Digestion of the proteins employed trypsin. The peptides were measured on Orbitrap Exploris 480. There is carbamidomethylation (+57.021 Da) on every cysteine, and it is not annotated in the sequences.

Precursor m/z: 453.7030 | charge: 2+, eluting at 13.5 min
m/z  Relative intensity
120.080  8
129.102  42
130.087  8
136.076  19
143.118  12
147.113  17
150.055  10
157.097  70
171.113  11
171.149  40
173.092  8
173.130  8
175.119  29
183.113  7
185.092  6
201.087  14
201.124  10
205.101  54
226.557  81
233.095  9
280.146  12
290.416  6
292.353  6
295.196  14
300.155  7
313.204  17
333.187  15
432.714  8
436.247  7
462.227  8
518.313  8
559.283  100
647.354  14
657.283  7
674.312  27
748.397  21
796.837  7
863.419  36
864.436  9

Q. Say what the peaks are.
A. y5 = 559.283; a2 = 205.101; y1 = 175.119; y6 = 674.312; y3 = 333.187; y5++ = 280.146; b2 = 233.095; y4 = 462.227; y6-NH3 = 657.283

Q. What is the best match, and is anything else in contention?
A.
- TMDPETGR	99%

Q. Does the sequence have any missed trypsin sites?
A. The peptide contains none.

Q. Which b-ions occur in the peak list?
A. b2.